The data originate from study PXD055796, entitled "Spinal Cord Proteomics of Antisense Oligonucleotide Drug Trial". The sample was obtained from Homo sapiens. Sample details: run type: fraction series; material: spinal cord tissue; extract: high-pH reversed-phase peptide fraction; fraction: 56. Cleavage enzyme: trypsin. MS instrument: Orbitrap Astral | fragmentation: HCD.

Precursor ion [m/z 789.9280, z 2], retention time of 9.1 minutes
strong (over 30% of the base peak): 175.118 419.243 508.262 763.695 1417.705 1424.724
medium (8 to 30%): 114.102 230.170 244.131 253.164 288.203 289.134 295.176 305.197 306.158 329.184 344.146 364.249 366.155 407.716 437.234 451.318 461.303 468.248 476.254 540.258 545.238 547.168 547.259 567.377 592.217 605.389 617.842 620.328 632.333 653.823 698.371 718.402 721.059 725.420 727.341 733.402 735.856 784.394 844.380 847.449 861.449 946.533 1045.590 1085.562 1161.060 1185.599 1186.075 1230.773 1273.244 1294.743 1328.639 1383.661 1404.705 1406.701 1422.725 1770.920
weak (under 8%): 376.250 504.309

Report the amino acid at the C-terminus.
R, arginine.

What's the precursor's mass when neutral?
Mass (neutral) 1577.841 Da, computed as (m/z − 1.00728) × 2.

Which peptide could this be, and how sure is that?
1. (+304.21)-AQVDEVVDIMR	99%

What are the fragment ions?
419.243 (y3) | 175.118 (y1) | 1045.590 (b7) | 861.449 (y7) | 847.449 (b5) | 289.134 (y2-NH3) | 344.146 (VDE internal) | 718.402 (b4) | 306.158 (y2) | 1185.599 (y10-H2O) | 376.250 (b1) | 504.309 (b2)

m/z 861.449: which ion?
m/z 861.449 is identified as y7, representing the last 7 residues (EVVDIMR), charge 1+.

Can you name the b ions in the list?
b1, b2, b4, b5 and b7.

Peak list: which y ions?
y1, y2, y3 and y7.

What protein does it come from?
Vesicle-associated membrane protein 2 (VAMP2, P63027), residues 37 to 47.